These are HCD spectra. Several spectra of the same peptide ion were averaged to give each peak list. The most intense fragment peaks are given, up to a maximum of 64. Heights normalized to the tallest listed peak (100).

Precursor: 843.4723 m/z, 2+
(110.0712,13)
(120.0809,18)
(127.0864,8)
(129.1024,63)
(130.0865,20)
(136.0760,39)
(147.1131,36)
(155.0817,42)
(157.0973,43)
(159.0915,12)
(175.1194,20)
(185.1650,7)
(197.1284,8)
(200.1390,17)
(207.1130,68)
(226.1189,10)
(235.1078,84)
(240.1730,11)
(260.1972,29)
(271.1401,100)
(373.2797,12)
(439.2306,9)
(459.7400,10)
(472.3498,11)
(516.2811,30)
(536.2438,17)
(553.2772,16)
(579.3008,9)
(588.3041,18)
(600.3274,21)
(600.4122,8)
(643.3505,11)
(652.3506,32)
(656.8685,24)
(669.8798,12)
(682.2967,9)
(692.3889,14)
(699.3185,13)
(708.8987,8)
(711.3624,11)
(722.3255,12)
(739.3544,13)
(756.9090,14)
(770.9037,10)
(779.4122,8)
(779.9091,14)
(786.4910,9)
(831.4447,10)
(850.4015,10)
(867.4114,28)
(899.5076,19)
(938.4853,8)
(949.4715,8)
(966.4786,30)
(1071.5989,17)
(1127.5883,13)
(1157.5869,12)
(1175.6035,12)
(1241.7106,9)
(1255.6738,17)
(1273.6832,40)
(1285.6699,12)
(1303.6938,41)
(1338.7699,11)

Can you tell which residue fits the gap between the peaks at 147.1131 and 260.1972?
Measured gap 113.0841 versus residue mass 113.0841: a match to leucine or isoleucine (L/I).

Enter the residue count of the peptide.
Residue count: 15.

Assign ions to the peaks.
147.1131 -> y_1 +K, 260.1972 -> y_2 +L, 373.2797 -> y_3 +I, 472.3498 -> y_4 +V, 600.4122 -> y_5 +Q, 786.4910 -> y_6 +W, 1071.5989 -> y_9 +GNN, 1241.7106 -> y_11 +GI, 1338.7699 -> y_12 +P, 669.8798 -> y_12++, 235.1078 -> b_2 +YA, 129.1024 -> y_1-H2O, 130.0865 -> y_1-NH3, 207.1130 -> a_2, 439.2306 -> internal PGIGN, 553.2772 -> internal PGIGNN, 136.0760 -> imm(Y), 159.0915 -> imm(W)

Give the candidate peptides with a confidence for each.
YALPGIGNNWQVILK (prob. 0.99)